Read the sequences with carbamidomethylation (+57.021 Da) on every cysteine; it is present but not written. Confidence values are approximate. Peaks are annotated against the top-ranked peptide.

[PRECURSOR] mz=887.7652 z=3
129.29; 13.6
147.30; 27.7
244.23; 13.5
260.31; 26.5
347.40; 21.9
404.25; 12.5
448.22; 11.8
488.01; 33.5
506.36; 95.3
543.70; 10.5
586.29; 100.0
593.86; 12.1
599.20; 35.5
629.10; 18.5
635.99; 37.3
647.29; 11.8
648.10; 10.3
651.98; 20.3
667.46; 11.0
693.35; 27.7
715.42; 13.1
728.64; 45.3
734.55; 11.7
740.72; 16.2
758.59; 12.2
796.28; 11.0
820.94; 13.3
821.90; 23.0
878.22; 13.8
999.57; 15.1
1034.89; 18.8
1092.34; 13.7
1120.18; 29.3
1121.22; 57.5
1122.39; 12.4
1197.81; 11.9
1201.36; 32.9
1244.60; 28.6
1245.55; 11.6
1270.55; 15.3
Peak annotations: y9++ = 488.01; y11++ = 586.29; y13++ = 693.35; y14++ = 728.64; y16++ = 820.94; y22++ = 1120.18; y6-H2O = 715.42; b4-H2O = 404.25; b7-H2O = 647.29; y2-H2O or b3-H2O = 244.23
Putative peptide: SSSCGDAELLGQATLPVGSPSRPMSR isolated at M+1 0.30
Neutral mass: 2660.274 Da (M+1 peak)

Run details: Biological source: Mus musculus. Sample details: material: retina; genotype: RhoP23H/WT heterozygous; health: retinitis pigmentosa model (autosomal dominant). The digesting enzyme was trypsin. Recorded with HCD fragmentation (instrument: Orbitrap Fusion Lumos). Fragments were measured at unit resolution, so match them within 0.5 m/z.